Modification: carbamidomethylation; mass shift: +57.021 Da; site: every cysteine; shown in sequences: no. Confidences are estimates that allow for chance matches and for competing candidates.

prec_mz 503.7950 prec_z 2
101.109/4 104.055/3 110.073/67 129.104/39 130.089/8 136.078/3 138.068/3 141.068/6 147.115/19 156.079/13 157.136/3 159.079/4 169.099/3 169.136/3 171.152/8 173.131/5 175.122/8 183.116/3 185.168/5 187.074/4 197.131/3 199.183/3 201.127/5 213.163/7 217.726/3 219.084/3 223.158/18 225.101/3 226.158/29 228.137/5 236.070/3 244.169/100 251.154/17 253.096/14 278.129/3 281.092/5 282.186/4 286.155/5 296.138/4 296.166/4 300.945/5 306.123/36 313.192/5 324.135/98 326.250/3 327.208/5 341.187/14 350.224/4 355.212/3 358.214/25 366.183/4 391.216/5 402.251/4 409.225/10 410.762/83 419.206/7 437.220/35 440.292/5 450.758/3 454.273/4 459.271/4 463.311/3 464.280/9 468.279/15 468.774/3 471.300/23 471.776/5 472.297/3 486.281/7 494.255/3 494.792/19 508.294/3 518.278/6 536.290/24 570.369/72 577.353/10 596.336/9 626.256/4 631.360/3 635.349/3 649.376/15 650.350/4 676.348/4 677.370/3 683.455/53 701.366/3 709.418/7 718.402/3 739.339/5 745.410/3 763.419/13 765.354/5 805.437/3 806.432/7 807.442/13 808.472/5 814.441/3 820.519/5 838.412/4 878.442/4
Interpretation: ADHIVLNPK
Certainty: 99%
Precursor mass error: +14.6 ppm
Intensity explained: 79%
Backbone bonds with an ion: 8 of 8
Order taken from the database: none
Matched peaks: immonium K at 101.109, immonium H at 110.073, y1-H2O at 129.104, y1-NH3 at 130.089, y1 at 147.115, a2 at 159.079, int(IV-CO) at 185.168, b2 at 187.074, int(IV) at 213.163, int(HI-CO) at 223.158, int(DH-CO) at 225.101, y2-H2O at 226.158, int(LN) at 228.137, y2 at 244.169, int(HI) at 251.154, int(DH) at 253.096, a3 at 296.138, b3-H2O at 306.123, b3 at 324.135, int(IVL) at 326.250, int(VLN) at 327.208, y3-NH3 at 341.187, int(HIV) at 350.224, y3 at 358.214, int(DHI) at 366.183, y7-NH3^2 at 402.251, a4 at 409.225, y7^2 at 410.762, b4-H2O at 419.206, b4 at 437.220, int(IVLN) at 440.292, y4-NH3 at 454.273, y8-H2O^2 at 459.271, int(HIVL) at 463.311, y8^2 at 468.279, y4 at 471.300, precursor-H2O^2 at 494.792, a5 at 508.294, b5-H2O at 518.278, b5 at 536.290, y5 at 570.369, b6-H2O at 631.360, b6 at 649.376, y6 at 683.455, b7-H2O at 745.410, b7 at 763.419, y7 at 820.519

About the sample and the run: Conditions of this sample: material: bacterial cells; medium: meat simulation medium; time: exponential growth phase. Digestion: trypsin. Peptides were fragmented with HCD and the spectra were recorded on Q Exactive HF-X.